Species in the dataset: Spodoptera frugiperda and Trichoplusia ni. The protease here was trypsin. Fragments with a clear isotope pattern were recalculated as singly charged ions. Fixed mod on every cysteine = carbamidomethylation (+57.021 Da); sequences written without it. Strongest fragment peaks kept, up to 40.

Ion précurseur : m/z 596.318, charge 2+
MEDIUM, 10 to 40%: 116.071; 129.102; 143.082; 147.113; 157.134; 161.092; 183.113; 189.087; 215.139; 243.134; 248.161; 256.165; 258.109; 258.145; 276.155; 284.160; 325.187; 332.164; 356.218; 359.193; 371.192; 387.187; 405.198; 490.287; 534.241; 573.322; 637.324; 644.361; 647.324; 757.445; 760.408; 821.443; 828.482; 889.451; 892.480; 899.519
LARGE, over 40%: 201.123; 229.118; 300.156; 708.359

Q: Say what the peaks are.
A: y(1)-H2O = 129.10, y(1) = 147.11, a(2) = 201.12, b(2) = 229.12, y(2) = 248.16, internal AAL = 256.17, internal DAA = 258.11, b(3) = 300.16, internal LAM(ox) = 332.16, y(3)-H2O = 359.19, b(4) = 371.19, y(4) = 490.29, y(5)-CH4SO = 573.32, y(5) = 637.32, y(6)-CH4SO = 644.36, y(6) = 708.36, y(7)-CH4SO = 757.45, y(7) = 821.44, y(8)-CH4SO = 828.48, y(8) = 892.48, y(9)-CH4SO = 899.52

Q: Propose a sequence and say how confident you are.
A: LDAALAM(ox)LETK (prob. 99%)

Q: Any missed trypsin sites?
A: No missed sites.

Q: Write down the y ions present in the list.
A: y1, y2, y4, y5, y6, y7 and y8.

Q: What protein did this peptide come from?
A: Mitochondrial proton/calcium exchanger protein (LOC118276261, A0A2H1VBJ8, Spodoptera frugiperda), residues 576 to 586.

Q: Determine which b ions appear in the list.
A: b2, b3 and b4.